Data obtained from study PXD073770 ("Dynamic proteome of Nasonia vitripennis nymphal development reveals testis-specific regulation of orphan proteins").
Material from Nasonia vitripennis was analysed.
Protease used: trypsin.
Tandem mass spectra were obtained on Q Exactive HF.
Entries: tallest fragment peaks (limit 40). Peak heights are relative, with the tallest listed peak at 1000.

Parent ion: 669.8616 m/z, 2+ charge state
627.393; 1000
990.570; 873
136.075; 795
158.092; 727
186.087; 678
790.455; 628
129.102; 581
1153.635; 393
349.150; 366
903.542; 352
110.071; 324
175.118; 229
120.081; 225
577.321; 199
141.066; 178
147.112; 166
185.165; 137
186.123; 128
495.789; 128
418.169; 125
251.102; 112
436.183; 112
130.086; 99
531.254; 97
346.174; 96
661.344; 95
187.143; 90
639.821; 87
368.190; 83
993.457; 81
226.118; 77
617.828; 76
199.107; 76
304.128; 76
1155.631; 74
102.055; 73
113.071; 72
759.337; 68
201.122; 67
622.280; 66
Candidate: NAYSLYPNKLR
ID confidence: 99%
Other possibilities: nothing close
Modified residues: none; Chemical formula: C61H95N17O17; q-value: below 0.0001; From protein: Tripeptidyl-peptidase 2 (100122357, A0A7M7IQV3); Location: 116-126; Order not fixed by the main ion series: N1-A2, P7-L10
Labelled peaks: 136.075 [immonium Y] | 158.092 [a(2)+] | 175.118 [y(1)+] | 186.087 [b(2)+] | 201.122 [internal SL] | 251.102 [internal YS] | 349.150 [b(3)+] | 418.169 [b(4)-H2O+] | 436.183 [b(4)+] | 495.789 [y(8)++] | 531.254 [b(5)-H2O+] | 577.321 [y(9)++] | 627.393 [y(5)+] | 661.344 [precursor-NH3++] | 790.455 [y(6)+] | 903.542 [y(7)+] | 990.570 [y(8)+] | 1153.635 [y(9)+]